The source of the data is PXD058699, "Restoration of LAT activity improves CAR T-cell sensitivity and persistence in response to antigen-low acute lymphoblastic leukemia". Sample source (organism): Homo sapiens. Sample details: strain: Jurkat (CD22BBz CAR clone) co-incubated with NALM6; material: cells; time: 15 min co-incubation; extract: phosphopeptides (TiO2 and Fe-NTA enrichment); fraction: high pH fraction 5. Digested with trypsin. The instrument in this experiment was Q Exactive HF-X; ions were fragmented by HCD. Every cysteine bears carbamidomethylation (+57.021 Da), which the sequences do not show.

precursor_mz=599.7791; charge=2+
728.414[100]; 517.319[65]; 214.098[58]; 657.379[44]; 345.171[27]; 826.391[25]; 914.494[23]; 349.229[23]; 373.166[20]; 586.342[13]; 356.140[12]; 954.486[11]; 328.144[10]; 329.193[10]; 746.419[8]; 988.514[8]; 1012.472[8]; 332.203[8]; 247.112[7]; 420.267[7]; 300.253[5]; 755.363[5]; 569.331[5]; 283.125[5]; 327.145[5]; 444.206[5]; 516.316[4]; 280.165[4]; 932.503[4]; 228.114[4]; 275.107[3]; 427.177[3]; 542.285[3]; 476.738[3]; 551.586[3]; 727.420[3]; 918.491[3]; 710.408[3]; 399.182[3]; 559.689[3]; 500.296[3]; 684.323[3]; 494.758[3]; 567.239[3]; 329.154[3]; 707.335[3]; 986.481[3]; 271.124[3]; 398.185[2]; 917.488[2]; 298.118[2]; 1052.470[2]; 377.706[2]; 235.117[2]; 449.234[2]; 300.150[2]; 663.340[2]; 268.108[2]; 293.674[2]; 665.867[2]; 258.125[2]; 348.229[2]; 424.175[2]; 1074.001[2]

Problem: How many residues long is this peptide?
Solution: Length: 10 residues.

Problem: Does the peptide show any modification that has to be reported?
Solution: Yes, the peptide bears phosphorylation on S5 and a heavy SILAC label on R10.

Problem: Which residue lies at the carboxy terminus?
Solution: Arginine, R.

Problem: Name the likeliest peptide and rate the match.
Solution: WWAAS[+79.9663]PAPAR[+6.0201] (99%)

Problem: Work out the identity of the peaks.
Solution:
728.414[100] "y8-H3PO4"; 517.319[65] "y5"; 214.098[58] "unassigned"; 657.379[44] "y7-H3PO4"; 345.171[27] "a2"; 826.391[25] "y8"; 914.494[23] "y9-H3PO4"; 349.229[23] "y3"; 373.166[20] "b2"; 586.342[13] "y6-H3PO4"; 356.140[12] "unassigned"; 954.486[11] "unassigned"; 328.144[10] "unassigned"; 329.193[10] "y7-H3PO4 2+"; 746.419[8] "unassigned"; 988.514[8] "unassigned"; 1012.472[8] "y9"; 332.203[8] "y3-NH3"; 247.112[7] "unassigned"; 420.267[7] "y4"; 300.253[5] "unassigned"; 755.363[5] "y7"; 569.331[5] "unassigned"; 283.125[5] "unassigned"; 327.145[5] "unassigned"; 444.206[5] "b3"; 516.316[4] "unassigned"; 280.165[4] "unassigned"; 932.503[4] "unassigned"; 228.114[4] "unassigned"; 275.107[3] "unassigned"; 427.177[3] "unassigned"; 542.285[3] "unassigned"; 476.738[3] "unassigned"; 551.586[3] "unassigned"; 727.420[3] "unassigned"; 918.491[3] "unassigned"; 710.408[3] "unassigned"; 399.182[3] "unassigned"; 559.689[3] "unassigned"; 500.296[3] "y5-NH3"; 684.323[3] "y6"; 494.758[3] "unassigned"; 567.239[3] "unassigned"; 329.154[3] "unassigned"; 707.335[3] "unassigned"; 986.481[3] "unassigned"; 271.124[3] "unassigned"; 398.185[2] "unassigned"; 917.488[2] "unassigned"; 298.118[2] "unassigned"; 1052.470[2] "unassigned"; 377.706[2] "unassigned"; 235.117[2] "unassigned"; 449.234[2] "unassigned"; 300.150[2] "unassigned"; 663.340[2] "unassigned"; 268.108[2] "unassigned"; 293.674[2] "y6-H3PO4 2+"; 665.867[2] "unassigned"; 258.125[2] "internal-WA"; 348.229[2] "unassigned"; 424.175[2] "unassigned"; 1074.001[2] "unassigned"

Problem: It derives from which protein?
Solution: LEM domain-containing protein 2 (LEMD2, Q8NC56), residues 162 to 171.

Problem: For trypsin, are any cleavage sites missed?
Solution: Count: 0.

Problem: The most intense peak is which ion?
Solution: Assignment for m/z 728.414: y8-H3PO4, i.e. the last 8 residues (AASPAPAR), charge 1+ after loss of phosphoric acid.

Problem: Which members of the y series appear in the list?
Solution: y3, y4, y5, y6, y7, y8 and y9.